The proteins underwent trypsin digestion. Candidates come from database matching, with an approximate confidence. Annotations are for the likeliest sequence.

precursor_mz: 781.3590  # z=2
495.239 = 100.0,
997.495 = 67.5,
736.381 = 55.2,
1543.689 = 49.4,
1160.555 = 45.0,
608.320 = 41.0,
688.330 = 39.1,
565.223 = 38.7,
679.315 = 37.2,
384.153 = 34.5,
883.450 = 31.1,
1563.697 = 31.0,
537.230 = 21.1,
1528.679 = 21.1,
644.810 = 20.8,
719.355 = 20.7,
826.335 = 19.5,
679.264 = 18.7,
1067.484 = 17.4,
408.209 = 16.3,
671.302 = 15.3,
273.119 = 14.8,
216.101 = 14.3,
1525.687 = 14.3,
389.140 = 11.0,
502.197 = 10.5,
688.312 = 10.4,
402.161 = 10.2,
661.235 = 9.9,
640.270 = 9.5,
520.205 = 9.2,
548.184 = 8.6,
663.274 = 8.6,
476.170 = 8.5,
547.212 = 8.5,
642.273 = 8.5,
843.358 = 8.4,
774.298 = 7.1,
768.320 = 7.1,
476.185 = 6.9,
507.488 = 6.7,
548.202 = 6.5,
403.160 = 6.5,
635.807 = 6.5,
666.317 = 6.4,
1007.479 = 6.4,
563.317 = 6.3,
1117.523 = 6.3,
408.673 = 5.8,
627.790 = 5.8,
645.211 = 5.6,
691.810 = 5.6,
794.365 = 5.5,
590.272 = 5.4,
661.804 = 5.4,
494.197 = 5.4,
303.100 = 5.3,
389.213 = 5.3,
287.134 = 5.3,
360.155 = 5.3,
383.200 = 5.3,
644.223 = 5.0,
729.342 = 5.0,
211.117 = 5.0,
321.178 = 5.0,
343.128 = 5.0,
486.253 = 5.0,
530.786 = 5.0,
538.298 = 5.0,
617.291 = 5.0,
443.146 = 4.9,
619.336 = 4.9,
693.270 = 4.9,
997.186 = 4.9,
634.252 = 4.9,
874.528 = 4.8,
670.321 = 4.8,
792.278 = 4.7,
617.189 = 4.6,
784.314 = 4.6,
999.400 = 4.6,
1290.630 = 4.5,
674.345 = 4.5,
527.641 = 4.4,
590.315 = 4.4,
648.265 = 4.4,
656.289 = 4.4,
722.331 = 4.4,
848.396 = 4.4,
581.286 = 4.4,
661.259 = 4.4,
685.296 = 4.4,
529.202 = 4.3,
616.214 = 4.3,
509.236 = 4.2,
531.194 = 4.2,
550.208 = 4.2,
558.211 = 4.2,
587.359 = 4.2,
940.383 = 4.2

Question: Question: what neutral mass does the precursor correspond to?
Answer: 1560.703 Da, which is the difference m/z − 1.00728 multiplied by 2.

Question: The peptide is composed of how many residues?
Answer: Length: 14 residues.

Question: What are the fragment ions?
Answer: int(ASQ) at 287.134 | y3 at 321.178 | b4-H2O at 384.153 | b4 at 402.161 | y4 at 408.209 | y5 at 495.239 | a5 at 537.230 | b5-H2O at 547.212 | b5-NH3 at 548.202 | b5 at 565.223 | y6-H2O at 590.315 | y6 at 608.320 | y11-H2O++ at 635.807 | y11++ at 644.810 | b6-H2O at 661.259 | b6 at 679.264 | y12-H2O++ at 679.315 | y12++ at 688.330 | y7-NH3 at 719.355 | y7 at 736.381 | b7 at 826.335 | y8 at 883.450 | y9 at 997.495 | b9 at 1067.484 | y10 at 1160.555

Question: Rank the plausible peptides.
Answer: DASQYNFQLSSSSK
Confidence: 0.99

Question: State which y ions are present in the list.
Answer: y3, y4, y5, y6, y7, y8, y9, y10, y11 and y12.

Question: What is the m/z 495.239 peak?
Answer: m/z: 495.239 | Ion: y5 | Description: the last 5 residues (SSSSK), charge 1+

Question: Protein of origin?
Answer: Suppressor of yeast profilin deletion (SYP1, P25623), residues 243 to 256.